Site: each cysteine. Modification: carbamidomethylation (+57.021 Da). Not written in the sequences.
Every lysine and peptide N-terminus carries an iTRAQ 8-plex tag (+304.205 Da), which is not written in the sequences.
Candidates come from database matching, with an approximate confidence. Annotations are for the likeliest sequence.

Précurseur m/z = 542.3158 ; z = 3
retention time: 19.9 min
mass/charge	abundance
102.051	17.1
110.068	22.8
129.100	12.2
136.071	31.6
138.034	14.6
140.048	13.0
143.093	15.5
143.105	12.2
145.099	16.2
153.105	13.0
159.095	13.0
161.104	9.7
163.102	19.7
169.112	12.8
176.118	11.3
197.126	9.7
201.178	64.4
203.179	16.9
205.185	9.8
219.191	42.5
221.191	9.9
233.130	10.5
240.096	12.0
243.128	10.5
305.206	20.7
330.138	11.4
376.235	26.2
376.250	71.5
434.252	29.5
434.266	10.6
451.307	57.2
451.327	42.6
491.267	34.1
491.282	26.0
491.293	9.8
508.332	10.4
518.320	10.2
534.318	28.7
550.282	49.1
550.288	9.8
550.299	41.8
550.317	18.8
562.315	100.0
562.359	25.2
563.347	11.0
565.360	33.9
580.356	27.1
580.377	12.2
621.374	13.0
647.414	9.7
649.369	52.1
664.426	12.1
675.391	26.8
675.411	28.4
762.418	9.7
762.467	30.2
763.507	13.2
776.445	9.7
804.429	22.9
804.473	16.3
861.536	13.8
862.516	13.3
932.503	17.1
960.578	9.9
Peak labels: 451.307 y1 +K; 580.356 y2 +E; 434.252 b1 +E; 491.282 b2 +G; 562.315 b3 +A; 675.391 b4 +L; 804.429 b5 +E; 932.503 b6 +Q; 562.359 y2-H2O; 804.473 y4-NH3; 534.318 a3; 776.445 a5
First choice: EGALEQLEK
Confidence in the match: very high, 99%
Elemental formula: C57[13C]14H121N17[15N]2O23 | Monoisotopic mass: 1623.9293 Da | Matched intensity: 27% | Bond coverage: 8 of 8 | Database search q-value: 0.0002 | Residues whose order the peaks leave open: none

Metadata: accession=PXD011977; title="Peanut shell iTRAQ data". The sample was sourced from Arachis hypogaea. Sample details: run type: fraction series; material: shell; extract: high-pH reversed-phase peptide fraction; itraq channels: mixed treatment conditions. Digest: trypsin. Analysis was carried out on TripleTOF 5600.